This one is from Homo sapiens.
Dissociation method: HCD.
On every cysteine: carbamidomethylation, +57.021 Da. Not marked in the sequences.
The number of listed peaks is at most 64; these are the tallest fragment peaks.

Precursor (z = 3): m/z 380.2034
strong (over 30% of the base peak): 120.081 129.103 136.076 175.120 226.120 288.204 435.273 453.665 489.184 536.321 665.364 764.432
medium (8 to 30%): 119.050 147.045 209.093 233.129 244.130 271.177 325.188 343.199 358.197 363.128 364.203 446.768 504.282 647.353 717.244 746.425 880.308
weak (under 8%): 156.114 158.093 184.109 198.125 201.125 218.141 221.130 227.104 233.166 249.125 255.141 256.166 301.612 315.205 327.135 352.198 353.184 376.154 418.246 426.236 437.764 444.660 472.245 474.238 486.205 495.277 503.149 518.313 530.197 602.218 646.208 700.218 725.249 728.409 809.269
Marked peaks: imm F 120.081; y1-NH3 158.093; y1 175.120; y3++ 218.141; internal TF-CO 221.130; internal DK 244.130; internal TF 249.125; y2-NH3 271.177; y2 288.204; internal DKV 343.199; y3-NH3 418.246; y3 435.273; y7-H2O++ 437.764; y7++ 446.768; internal DKVE 472.245; b4 474.238; y8-H2O++ 495.277; y8++ 504.282; y4-H2O 518.313; y4 536.321; y5-H2O 647.353; y5 665.364; y6-H2O 746.425; y6 764.432
Proposed peptide: MDKVETFLR
Match probability: 0.99
Modified residues: none | Intensity explained: 53% | Measured neutral mass: 1137.588 Da | Residues whose order the peaks leave open: none